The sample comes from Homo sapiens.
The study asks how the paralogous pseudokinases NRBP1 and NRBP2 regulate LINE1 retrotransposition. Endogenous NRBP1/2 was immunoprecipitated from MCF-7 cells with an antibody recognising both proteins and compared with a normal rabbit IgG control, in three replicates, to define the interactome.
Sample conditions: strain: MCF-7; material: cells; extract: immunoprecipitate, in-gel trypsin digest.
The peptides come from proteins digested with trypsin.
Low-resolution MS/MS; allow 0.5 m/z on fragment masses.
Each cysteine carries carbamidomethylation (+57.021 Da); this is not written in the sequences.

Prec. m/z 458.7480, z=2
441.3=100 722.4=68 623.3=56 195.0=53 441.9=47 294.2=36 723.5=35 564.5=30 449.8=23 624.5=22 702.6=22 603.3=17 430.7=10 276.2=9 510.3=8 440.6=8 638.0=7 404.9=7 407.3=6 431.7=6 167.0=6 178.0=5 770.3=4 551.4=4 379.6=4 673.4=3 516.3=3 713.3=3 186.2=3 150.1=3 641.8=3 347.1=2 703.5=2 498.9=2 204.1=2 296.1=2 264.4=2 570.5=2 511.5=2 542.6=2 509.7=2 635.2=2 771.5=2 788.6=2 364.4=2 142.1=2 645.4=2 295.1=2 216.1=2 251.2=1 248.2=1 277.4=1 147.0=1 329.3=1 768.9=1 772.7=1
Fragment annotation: 204.1 y2, 347.1 y3, 510.3 y4, 623.3 y5, 722.4 y6, 430.7 y7^2, 195.0 b2, 294.2 b3, 407.3 b4, 713.3 b6, 770.3 b7, 186.2 y2-18, 178.0 b2-17, 276.2 b3-18, 167.0 a2, 449.8 prec-18^2, 511.5 y4 M+1, 723.5 y6 M+1
Suggested sequence: GHVIYE(me)GK [90%]
Elemental formula: C42H65N11O12; Monoisotopic mass: 915.4814 Da; Bonds covered: 7 of 7; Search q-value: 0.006; Order not shown by the fragments: none